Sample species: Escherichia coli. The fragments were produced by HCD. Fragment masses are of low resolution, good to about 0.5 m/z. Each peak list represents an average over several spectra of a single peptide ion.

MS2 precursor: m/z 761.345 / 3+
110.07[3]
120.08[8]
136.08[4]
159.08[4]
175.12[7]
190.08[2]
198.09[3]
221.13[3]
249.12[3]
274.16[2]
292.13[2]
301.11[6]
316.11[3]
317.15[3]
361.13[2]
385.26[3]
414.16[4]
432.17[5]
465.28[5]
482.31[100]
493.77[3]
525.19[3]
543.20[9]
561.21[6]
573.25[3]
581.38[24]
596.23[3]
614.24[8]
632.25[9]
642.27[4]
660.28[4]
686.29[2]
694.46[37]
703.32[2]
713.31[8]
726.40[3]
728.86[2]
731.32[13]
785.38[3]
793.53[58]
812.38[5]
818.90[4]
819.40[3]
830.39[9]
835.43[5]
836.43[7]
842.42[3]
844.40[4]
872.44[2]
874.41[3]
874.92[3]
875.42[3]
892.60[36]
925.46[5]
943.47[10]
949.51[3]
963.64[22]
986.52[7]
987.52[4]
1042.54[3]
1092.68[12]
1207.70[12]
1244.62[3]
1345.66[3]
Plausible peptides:
1. AGFEEPM[Oxidation]LQN[Deamidated]FGSSHDIMVR [moderate]
2. AGFEEPMLQN[Deamidated]FGSSHDIM[Oxidation]VR [very low]
Positional isomers that this scan does not fully resolve.
From protein: Protein translocase subunit SecF (secF, P0AG93) | Protein positions: 78-97
Identified fragments under the best match:
110.07[3] <Imm-H>
120.08[8] <Imm-F>
136.08[4] <?>
159.08[4] <?>
175.12[7] <y1>
190.08[2] <?>
198.09[3] <?>
221.13[3] <?>
249.12[3] <?>
274.16[2] <y2>
292.13[2] <?>
301.11[6] <?>
316.11[3] <?>
317.15[3] <?>
361.13[2] <?>
385.26[3] <?>
414.16[4] <?>
432.17[5] <?>
465.28[5] <?>
482.31[100] <?>
493.77[3] <?>
525.19[3] <?>
543.20[9] <?>
561.21[6] <?>
573.25[3] <?>
581.38[24] <?>
596.23[3] <?>
614.24[8] <?>
632.25[9] <y11^2 or b11-18^2>
642.27[4] <?>
660.28[4] <?>
686.29[2] <?>
694.46[37] <?>
703.32[2] <?>
713.31[8] <b13^2>
726.40[3] <?>
728.86[2] <?>
731.32[13] <?>
785.38[3] <?>
793.53[58] <?>
812.38[5] <?>
818.90[4] <?>
819.40[3] <?>
830.39[9] <?>
835.43[5] <?>
836.43[7] <?>
842.42[3] <?>
844.40[4] <?>
872.44[2] <?>
874.41[3] <?>
874.92[3] <y15^2>
875.42[3] <?>
892.60[36] <?>
925.46[5] <?>
943.47[10] <?>
949.51[3] <?>
963.64[22] <?>
986.52[7] <?>
987.52[4] <?>
1042.54[3] <?>
1092.68[12] <?>
1207.70[12] <?>
1244.62[3] <?>
1345.66[3] <?>